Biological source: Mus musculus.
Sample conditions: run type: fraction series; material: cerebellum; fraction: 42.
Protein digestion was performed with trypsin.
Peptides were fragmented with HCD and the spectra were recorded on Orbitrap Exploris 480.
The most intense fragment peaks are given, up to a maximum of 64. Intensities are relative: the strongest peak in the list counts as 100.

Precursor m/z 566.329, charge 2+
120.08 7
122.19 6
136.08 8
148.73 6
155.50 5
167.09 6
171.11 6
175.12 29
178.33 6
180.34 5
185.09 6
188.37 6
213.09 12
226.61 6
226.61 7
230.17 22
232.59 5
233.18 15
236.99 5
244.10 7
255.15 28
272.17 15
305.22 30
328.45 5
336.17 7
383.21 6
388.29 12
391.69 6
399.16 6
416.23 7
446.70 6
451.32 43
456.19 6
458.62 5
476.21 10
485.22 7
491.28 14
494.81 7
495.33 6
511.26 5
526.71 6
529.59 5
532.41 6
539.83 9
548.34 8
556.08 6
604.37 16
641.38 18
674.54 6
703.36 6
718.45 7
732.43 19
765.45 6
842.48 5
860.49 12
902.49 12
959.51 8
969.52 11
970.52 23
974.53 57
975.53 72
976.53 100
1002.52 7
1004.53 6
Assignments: 175.12 = y1 +R, 272.17 = y2 +P, 641.38 = y5 +LQQ, 491.28 = b2 +[+304.2071]-GE, 604.37 = b3 +L, 732.43 = b4 +Q, 860.49 = b5 +Q, 255.15 = y2-NH3, 383.21 = y3-NH3, 511.26 = y4-NH3, 842.48 = b5-H2O, 305.22 = cleaved tag
Suggested sequence: [+304.2071]-GELQQPR
Confidence in the match: 99%
Mods: a TMTpro tag on the N-terminus
Theoretical neutral mass: 1130.6369 Da
Share of listed intensity explained: 24%